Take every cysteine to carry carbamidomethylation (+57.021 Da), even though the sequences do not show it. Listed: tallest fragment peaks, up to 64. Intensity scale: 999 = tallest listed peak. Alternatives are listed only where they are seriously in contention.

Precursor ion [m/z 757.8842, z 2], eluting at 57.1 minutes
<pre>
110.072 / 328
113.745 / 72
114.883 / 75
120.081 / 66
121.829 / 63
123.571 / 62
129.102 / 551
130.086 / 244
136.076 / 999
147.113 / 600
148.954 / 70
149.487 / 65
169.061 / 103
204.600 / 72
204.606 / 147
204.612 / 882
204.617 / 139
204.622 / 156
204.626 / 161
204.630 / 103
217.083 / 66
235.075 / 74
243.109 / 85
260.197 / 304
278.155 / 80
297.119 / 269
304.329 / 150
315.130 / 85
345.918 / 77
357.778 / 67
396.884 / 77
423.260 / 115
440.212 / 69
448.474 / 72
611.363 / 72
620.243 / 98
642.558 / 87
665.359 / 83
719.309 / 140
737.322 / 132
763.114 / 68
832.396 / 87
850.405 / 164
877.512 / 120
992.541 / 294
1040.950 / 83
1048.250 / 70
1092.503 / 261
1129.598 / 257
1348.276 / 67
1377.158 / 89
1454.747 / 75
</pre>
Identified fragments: {"y(1)": 147.11, "y(2)": 260.20, "y(3)": 423.26, "y(5)": 665.36, "y(7)": 877.51, "y(8)": 992.54, "y(9)": 1129.60, "b(3)": 315.13, "b(7)": 737.32, "b(8)": 850.41, "b(10)": 1092.50, "y(1)-H2O": 129.10, "y(1)-NH3": 130.09, "b(2)-H2O": 169.06, "b(3)-H2O": 297.12, "b(6)-H2O": 620.24, "b(7)-H2O": 719.31, "b(8)-H2O": 832.40, "NQ internal": 243.11, "imm. H": 110.07, "imm. Y": 136.08}
Candidate: EGQAHDVINQYLK
Probability correct: 0.99
Other possibilities: -
Modified residues: none; Molecular formula: C66H103N19O22; Explained intensity: 60%; Order not fixed by the main ion series: E1-Q3, N9-Q10

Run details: The sample was digested using trypsin. The instrument was Q Exactive.